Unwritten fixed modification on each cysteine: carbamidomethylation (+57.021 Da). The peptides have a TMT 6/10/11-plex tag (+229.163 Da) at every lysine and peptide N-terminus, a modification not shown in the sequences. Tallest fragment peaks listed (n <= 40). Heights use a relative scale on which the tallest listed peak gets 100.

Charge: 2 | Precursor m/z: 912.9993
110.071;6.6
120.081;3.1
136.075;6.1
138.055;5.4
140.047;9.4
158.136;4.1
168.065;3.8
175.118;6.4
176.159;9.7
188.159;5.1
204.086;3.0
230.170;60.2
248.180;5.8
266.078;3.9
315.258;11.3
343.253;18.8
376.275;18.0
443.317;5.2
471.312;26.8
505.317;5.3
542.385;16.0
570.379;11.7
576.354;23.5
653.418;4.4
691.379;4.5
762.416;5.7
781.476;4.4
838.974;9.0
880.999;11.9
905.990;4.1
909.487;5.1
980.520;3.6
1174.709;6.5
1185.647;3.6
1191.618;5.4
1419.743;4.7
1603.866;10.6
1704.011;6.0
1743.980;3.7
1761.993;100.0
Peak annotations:
- imm(F), 120.081
- whole tag, 230.170
- a1, 315.258
- b1, 343.253
- y1, 376.275
- a2, 443.317
- b2, 471.312
- y2, 505.317
- a3, 542.385
- b3, 570.379
- y3, 576.354
- b4-64, 653.418
- y4, 691.379
- y5, 762.416
- b5-64, 781.476
- precursor-64^2, 880.999
- y6, 909.487
- y7, 980.520
- b9-64, 1185.647
- y9-64, 1191.618
Assignment: LQVM[Oxidation]QAFADAEK
Chance of being right: 99%
Modifications: oxidation on M4
Elemental formula: C75[13C]8H135N17[15N]2O24S
Calculated mass: 1823.9857 Da
Cleavages seen: 10 of 11

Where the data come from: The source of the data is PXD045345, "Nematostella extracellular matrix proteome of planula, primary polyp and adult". The sample comes from Nematostella vectensis. Experimental condition: material: decellularized mesoglea (extracellular matrix). The digest was prepared with trypsin. Measurements were performed with Q Exactive as the instrument.